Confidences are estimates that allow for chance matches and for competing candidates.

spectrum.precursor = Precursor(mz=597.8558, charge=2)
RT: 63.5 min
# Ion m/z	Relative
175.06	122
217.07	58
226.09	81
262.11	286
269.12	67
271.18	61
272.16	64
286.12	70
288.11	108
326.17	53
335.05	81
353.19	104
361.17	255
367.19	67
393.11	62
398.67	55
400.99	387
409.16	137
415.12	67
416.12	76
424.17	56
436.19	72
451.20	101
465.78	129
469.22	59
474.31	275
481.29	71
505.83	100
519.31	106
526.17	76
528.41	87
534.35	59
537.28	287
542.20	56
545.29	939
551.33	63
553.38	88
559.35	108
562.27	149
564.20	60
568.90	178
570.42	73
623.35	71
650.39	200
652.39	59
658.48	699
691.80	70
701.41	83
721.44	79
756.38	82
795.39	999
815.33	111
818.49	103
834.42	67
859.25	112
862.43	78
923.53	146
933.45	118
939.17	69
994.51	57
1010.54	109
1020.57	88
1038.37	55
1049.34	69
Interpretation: LASQHLALVSR
Reliability: very high
Formula: C52H91N17O15
Calculated mass: 1193.6881 Da
Error: +7.5 ppm
Backbone bonds with an ion: 9 of 10
Neutral mass: 1193.697 Da
Interpreted peaks:
  175.06 y1+
  262.11 y2+
  361.17 y3+
  474.31 y4+
  545.29 y5+
  658.48 y6+
  795.39 y7+
  923.53 y8+
  1010.54 y9+
  505.83 y9++
  272.16 b3+
  537.28 b5+
  650.39 b6+
  721.44 b7+
  834.42 b8+
  933.45 b9+
  1020.57 b10+
  519.31 b5-H2O+

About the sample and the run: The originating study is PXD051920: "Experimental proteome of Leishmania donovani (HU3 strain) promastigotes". This sample is of Leishmania donovani origin. Experimental condition: strain: HU3; material: promastigote cells; time: mid-logarithmic growth phase; medium: RPMI with 10% fetal bovine serum and hemin. Digested with trypsin. Acquisition instrument: LTQ Orbitrap Velos. MS2 resolution: low (0.5 m/z tolerance).